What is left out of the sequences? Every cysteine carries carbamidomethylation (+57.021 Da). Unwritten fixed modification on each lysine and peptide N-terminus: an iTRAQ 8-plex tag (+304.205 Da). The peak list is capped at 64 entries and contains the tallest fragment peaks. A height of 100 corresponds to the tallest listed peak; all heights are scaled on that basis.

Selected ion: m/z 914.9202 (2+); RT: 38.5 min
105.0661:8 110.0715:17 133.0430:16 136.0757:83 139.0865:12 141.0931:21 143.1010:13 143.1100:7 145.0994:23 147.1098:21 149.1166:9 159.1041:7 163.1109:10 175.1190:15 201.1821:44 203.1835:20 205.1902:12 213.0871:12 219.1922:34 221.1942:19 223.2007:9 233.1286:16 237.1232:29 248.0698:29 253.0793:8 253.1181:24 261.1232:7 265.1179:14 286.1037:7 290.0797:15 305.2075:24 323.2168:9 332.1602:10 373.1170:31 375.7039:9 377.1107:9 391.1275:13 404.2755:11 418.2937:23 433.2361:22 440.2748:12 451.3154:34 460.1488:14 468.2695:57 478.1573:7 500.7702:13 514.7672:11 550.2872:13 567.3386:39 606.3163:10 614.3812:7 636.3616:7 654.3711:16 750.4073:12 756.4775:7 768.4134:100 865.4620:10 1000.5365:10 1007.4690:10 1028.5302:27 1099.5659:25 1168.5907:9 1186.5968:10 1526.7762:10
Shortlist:
- YVSNPYASCETYA (prob. 99%)
Mods: only the fixed ones; Calculated mass: 1827.8292 Da; Error: -1.8 ppm; Intensity explained: 46%; Cleavages seen: 9 of 12; Species: Penaeus vannamei; Residues whose order the peaks leave open: C9-T11, Y12-A13
Explained peaks: 768.41 (b4) | 136.08 (imm Y) | 468.27 (b1) | 567.34 (b2) | 373.12 (internal CET-H2O) | 1028.53 (b6) | 1099.57 (b7) | 305.21 (cleaved tag) | 253.12 (y2) | 133.04 (imm C(cam)) | 654.37 (b3) | 391.13 (internal CET) | 750.41 (b4-H2O) | 440.27 (a1) | 865.46 (b5) | 332.16 (internal PYA) | 1186.60 (b8) | 1000.54 (a6) | 1168.59 (b8-H2O) | 377.11 (internal SCE) | 478.16 (internal SCET) | 636.36 (b3-H2O)

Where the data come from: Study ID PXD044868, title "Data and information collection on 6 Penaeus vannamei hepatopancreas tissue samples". The sample is from Penaeus vannamei. Experimental condition: material: hepatopancreas; treatment: white spot syndrome virus infection; time: 12 h post infection. The protease here was trypsin. Instrument for these spectra: Q Exactive HF.